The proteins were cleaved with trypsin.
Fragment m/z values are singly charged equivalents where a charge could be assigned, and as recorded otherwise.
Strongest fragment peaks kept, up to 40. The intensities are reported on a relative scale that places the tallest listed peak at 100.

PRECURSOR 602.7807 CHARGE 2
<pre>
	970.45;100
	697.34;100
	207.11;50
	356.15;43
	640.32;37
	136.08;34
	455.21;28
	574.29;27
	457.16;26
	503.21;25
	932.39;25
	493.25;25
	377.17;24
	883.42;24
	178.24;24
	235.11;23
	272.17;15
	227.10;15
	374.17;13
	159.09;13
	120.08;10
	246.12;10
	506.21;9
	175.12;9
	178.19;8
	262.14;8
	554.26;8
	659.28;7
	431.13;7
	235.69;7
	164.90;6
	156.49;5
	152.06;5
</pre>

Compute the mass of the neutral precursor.
1203.547 Da, from (m/z − 1.00728) × 2.

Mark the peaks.
175.12 -> y1 | 493.25 -> y5 | 640.32 -> y6 | 697.34 -> y7 | 883.42 -> y8 | 970.45 -> y9 | 235.11 -> b2 | 207.11 -> a2 | 120.08 -> Imm-F | 136.08 -> Imm-Y | 159.09 -> Imm-W

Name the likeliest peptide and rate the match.
  AYSWGFGGFGR | very high

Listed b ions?
b2.